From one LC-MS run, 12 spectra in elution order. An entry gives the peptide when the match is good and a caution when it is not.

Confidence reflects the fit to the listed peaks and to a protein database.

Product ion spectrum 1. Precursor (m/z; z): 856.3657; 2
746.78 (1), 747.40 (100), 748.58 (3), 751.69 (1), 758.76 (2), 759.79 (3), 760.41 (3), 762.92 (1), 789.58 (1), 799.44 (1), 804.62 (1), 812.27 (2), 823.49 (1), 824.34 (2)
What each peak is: no assignments
Ranking: no confident match

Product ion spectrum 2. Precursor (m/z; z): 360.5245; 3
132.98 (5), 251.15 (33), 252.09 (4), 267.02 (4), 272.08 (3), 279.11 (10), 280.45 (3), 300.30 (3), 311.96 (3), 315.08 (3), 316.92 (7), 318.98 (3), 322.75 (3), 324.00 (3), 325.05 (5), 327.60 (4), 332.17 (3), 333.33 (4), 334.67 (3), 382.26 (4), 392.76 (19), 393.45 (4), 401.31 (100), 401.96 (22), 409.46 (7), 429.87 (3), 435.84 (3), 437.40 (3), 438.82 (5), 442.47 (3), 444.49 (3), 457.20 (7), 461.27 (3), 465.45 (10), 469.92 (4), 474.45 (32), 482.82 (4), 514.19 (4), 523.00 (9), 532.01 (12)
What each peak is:
132.98,y(1) +N
401.31,y(7)++
279.11,b(2) +DY
474.45,b(8)++
465.45,b(8)-H2O++
251.15,a(2)
Ranking:
1. DYARTRLAN (prob. 0.95)
Bond coverage: 2 of 8 | Residues whose order the peaks leave open: D1-Y2, A3-A8

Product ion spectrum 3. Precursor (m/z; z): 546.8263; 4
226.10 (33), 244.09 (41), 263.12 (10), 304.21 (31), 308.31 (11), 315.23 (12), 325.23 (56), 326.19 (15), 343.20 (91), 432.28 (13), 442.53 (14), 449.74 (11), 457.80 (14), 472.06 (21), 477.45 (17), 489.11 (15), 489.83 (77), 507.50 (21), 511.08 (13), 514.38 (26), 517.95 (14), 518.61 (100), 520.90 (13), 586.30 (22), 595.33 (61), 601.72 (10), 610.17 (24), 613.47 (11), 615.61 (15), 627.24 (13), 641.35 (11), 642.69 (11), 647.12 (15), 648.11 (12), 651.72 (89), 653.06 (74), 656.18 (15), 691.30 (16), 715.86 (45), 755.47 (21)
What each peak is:
595.33,y(10)++
651.72,y(11)++ +I
715.86,y(12)++ +K
477.45,y(12)+++
653.06,y(16)+++
514.38,b(4)
627.24,b(5) +L
755.47,b(6) +K
442.53,b(7)++ +K
613.47,b(10)++ +IQT
Ranking:
1. DLERLKKIQTHRGLRHAL (prob. 0.98)
Bond coverage: 7 of 17 | Residues whose order the peaks leave open: D1-L2, E3-R4, Q9-T10, H11-L18

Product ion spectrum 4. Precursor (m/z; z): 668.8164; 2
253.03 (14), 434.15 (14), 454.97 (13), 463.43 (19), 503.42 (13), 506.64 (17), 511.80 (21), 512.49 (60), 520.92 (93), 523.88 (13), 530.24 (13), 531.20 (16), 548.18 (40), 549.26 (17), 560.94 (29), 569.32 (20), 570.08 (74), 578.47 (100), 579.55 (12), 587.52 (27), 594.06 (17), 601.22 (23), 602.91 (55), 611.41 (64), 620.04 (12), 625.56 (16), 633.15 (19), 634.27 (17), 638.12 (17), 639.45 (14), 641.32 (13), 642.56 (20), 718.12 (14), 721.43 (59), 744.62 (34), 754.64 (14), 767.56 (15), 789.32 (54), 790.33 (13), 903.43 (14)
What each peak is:
434.15,y(3) +HDY
789.32,y(6) +IKN
611.41,y(9)++ +RFE
903.43,b(7)
520.92,b(8)++ +H
578.47,b(9)++ +D
530.24,b(4)-H2O or y(4)-H2O
531.20,b(4)-NH3 or y(4)-NH3
548.18,y(4) or b(4)
790.33,y(6) iso1
Ranking:
1. DRFEIKNHDY (prob. 0.75)

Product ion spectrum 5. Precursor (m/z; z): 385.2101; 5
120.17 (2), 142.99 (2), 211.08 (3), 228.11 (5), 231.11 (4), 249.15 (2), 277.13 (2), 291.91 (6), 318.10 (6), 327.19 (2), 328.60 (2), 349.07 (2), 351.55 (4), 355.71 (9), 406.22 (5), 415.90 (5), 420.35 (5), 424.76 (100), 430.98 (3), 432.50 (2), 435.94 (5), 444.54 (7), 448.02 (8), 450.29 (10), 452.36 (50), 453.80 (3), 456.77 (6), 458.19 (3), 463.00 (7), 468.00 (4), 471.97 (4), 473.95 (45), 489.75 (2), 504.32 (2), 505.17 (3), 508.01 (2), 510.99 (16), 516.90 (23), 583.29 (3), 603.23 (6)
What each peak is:
424.76,y(6)++
450.29,y(10)+++
516.90,y(12)+++ +EA
228.11,b(2) +VQ
504.32,b(4) +FE
473.95,b(8)++
510.99,y(12)-H2O+++ or y(12)-NH3+++
120.17,Imm-F
Ranking:
1. VQFEANEKQFKLRRE (prob. 0.90)
2. VQDEIRHRGDIVWSVL (prob. 0.05)
More than one sequence is compatible with the scan.
Bond coverage: 6 of 14 | Residues whose order the peaks leave open: V1-Q2, N6-K8, F10-E15

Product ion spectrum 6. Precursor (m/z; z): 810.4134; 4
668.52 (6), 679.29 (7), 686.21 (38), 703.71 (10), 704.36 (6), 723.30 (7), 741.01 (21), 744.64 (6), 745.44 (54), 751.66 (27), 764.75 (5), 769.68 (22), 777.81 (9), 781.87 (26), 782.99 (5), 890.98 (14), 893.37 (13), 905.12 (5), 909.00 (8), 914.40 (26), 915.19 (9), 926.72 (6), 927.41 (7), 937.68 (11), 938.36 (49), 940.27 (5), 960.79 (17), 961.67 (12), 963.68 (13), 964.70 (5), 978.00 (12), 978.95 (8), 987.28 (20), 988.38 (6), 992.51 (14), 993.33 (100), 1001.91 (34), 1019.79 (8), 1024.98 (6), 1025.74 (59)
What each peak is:
893.37,y(24)+++
704.36,b(6)-H2O
960.79,y(26)+++ or y(18)++
978.00,b(16)++ or b(26)+++
Ranking:
1. DFPTTC(+57.02)KIKQVHTLQRHGSRNPTGGNAAF (prob. 0.90)
Bond coverage: 1 of 28 | Residues whose order the peaks leave open: D1-T5, C6-F29

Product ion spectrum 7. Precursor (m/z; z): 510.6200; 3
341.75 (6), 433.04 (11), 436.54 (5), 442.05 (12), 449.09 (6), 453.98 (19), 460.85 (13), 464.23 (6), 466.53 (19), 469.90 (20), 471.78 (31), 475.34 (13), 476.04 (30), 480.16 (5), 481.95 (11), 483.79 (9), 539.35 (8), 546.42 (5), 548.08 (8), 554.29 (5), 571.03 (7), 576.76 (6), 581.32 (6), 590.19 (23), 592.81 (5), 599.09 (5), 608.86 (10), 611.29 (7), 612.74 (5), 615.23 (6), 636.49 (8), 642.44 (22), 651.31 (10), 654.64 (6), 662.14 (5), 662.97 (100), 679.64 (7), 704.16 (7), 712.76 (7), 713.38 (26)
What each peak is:
469.90,b(8)++
471.78,b(12)+++
581.32,b(5)-H2O
Ranking:
1. DAKQRLLLMQQSV (prob. 0.55)
2. SQLLSLAPSSATIIE (prob. 0.10)
More than one sequence is compatible with the scan.

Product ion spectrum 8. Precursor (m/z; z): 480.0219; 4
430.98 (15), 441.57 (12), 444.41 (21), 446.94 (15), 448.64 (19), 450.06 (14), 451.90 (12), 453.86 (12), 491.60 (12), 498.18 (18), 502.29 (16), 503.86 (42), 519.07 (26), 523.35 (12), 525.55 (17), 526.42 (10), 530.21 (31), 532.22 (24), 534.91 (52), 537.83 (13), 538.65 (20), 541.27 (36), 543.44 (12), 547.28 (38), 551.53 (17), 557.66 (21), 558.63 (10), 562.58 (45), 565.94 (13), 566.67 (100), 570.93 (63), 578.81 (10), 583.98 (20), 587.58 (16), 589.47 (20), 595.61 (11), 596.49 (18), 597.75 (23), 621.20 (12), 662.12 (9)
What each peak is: no assignments
Ranking: not identified

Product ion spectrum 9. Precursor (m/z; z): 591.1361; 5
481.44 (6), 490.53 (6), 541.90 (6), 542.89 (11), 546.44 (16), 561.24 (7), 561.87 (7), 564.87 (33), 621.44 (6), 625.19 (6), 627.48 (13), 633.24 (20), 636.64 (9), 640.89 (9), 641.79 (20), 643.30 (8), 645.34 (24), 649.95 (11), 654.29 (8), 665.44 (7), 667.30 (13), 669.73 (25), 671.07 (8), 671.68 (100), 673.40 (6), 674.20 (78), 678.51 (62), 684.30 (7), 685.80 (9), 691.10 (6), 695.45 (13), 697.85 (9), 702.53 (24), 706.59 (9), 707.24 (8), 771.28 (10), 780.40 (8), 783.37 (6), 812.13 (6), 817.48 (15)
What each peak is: no assignments
Ranking:
1. DQLEREFHQKKRNTLEKIRLELK (prob. 0.70)

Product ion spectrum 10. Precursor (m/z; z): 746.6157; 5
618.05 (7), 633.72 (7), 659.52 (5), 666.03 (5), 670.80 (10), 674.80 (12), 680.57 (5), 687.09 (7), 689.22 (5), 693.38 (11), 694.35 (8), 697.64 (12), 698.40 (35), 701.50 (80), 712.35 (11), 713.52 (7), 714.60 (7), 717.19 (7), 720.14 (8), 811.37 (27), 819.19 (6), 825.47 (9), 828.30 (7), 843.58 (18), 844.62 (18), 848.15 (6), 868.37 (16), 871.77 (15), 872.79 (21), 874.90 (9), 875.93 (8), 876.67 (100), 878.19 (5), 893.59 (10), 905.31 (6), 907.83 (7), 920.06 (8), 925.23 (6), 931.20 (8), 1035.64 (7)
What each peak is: no assignments
Ranking: not identified

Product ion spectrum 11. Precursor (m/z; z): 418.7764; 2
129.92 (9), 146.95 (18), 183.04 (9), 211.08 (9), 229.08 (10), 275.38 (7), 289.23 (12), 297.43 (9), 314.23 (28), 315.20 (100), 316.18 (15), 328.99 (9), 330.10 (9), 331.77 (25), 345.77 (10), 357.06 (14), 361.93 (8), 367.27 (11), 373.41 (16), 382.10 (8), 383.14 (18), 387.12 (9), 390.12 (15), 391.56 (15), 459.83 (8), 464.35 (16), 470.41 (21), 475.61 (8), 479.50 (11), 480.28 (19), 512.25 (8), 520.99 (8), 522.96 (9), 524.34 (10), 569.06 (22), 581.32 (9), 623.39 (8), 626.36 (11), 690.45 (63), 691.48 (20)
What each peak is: no assignments
Ranking: no reliable match

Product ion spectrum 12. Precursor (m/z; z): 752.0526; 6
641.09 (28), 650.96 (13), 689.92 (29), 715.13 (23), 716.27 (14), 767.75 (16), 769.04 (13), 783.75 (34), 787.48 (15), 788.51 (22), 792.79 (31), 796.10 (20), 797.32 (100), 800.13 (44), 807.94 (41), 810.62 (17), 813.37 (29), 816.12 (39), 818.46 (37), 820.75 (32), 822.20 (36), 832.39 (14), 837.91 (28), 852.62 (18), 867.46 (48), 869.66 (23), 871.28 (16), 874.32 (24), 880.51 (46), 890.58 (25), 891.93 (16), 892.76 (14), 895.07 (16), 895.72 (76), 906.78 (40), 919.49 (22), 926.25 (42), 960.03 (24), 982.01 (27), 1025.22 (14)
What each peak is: no assignments
Ranking: no peptide assigned

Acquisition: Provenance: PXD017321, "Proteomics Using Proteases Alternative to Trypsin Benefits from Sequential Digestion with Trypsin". Sample organism: Schizosaccharomyces pombe OY26. The study compares proteases alternative to trypsin (elastase, AspN, GluC, chymotrypsin, proteinase K), alone or in sequential digestion with trypsin, for protein identification and sequence coverage in fission yeast whole cell lysates. The runs deposited here are replicate digests of one lysate with AspN or GluC. Enzyme: Asp-N. Instrument: LTQ Orbitrap Elite (fragmentation by CID). Fragment tolerance: 0.5 m/z.